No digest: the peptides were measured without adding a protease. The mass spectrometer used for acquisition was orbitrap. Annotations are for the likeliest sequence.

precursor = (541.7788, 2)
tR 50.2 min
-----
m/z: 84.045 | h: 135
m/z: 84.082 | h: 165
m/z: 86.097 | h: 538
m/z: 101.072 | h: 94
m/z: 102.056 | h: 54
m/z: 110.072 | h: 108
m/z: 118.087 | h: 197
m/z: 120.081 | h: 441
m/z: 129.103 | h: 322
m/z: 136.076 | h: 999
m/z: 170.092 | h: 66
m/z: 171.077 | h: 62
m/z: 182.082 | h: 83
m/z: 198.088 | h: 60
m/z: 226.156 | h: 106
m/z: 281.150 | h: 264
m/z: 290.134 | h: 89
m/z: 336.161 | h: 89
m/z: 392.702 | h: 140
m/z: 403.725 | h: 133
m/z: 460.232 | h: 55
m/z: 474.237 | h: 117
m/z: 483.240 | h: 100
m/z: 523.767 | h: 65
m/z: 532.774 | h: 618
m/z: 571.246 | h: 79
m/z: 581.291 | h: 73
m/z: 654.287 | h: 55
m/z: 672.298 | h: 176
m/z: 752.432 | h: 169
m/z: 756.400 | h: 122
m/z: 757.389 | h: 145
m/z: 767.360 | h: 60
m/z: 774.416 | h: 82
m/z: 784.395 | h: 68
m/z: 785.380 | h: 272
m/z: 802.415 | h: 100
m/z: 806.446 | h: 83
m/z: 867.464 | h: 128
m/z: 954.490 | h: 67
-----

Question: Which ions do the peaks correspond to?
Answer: {"immonium Q-NH3": 84.045, "immonium L/I": 86.097, "a1": 101.072, "y1": 118.087, "immonium Y": 136.076, "b2-H2O": 198.088, "y2": 281.150, "b6-H2O++": 336.161, "b7-H2O++": 392.702, "b8-H2O++": 474.237, "b8++": 483.240, "prec-H2O++": 532.774, "b5-NH3": 571.246, "b6-NH3": 672.298, "y6": 752.432, "a7": 774.416, "b7-H2O": 784.395, "b7-NH3": 785.380, "b7": 802.415, "y7": 867.464, "y8": 954.490}

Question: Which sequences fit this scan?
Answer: QSDTRTIYV, 0.99

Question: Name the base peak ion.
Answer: m/z 136.076 is immonium Y: the immonium ion of tyrosine.